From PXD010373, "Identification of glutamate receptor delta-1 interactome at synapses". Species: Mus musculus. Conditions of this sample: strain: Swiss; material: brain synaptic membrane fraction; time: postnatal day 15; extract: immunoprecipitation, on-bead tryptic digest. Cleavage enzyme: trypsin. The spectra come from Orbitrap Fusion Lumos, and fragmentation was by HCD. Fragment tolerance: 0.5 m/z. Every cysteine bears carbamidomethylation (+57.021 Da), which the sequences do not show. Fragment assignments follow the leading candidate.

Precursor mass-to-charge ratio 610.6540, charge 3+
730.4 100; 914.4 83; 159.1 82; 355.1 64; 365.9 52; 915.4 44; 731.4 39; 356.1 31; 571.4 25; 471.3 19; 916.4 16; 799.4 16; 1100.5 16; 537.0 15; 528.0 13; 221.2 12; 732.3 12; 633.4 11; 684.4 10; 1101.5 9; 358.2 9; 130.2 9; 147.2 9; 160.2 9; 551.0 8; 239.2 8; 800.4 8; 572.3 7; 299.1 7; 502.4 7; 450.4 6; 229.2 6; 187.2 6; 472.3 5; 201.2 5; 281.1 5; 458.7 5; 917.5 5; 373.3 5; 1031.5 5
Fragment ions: 147.2: y1 +K | 373.3: y3 +LI | 187.2: y3++ | 502.4: y4 +E | 633.4: y5 +M | 730.4: y6 +P | 365.9: y6++ | 458.7: y7++ +W | 1031.5: y8 +D | 571.4: b5 | 684.4: b6 +L | 799.4: b7 +D | 914.4: b8 +D | 1100.5: b9 +W | 551.0: b9++ | 239.2: b2-NH3 | 159.1: imm(W) | 572.3: b5 13C | 731.4: y6 13C | 800.4: b7 13C | 915.4: b8 13C | 1101.5: b9 13C
Call: VRSLDLDDWPMELIK - 0.99
PTMs: none; Elemental formula: C82H132N20O25S; Calculated monoisotopic mass: 1828.9393 Da; Error: +0.5 ppm; Explained intensity: 69%; Backbone bonds with an ion: 9 of 14; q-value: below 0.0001; Protein: Arf-GAP with GTPase, ANK repeat and PH domain-containing protein 1 (Agap1, Q8BXK8); Species: Mus musculus; Precursor neutral mass: 1828.940 Da